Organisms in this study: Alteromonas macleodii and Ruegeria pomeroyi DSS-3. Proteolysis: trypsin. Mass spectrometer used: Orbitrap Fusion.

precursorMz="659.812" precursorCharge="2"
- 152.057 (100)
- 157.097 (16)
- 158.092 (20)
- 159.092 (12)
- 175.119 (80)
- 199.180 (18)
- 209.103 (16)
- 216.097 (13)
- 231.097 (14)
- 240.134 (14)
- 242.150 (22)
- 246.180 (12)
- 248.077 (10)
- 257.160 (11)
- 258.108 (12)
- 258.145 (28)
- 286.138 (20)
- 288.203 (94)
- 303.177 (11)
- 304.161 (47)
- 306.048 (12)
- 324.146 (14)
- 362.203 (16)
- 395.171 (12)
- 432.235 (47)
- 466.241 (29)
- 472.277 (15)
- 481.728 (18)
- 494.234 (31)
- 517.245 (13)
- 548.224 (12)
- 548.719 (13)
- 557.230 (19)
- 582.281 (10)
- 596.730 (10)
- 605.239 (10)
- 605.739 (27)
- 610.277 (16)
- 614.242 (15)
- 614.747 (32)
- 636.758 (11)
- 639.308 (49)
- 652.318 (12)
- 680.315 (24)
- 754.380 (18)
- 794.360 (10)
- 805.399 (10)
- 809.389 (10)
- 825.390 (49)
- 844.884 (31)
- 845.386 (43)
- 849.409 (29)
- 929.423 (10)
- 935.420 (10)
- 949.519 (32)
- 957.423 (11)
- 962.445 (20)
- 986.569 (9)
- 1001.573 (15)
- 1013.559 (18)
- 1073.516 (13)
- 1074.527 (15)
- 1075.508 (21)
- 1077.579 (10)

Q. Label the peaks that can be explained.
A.
y(3)+ +SQK 362.203
y(5)+ +GY 582.281
y(6)+ +G 639.308
y(7)+ +W 825.390
y(8)+ +H 962.445
y(8)++ 481.728
y(9)++ +A 517.245
y(11)++ +GE 610.277
b(2)+ +VG 157.097
b(3)+ +E 286.138
b(5)+ +AH 494.234
b(6)+ +W 680.315
b(8)+ +GG 794.360
b(9)+ +Y 957.423
y(2)-H2O+ 257.160
a(3)+ 258.145
a(5)+ 466.241
a(6)+ 652.318
a(9)+ 929.423
internal GEA 258.108
imm(W) 159.092

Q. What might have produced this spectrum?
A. VGEAHWGGYSQK
Posterior probability: 99%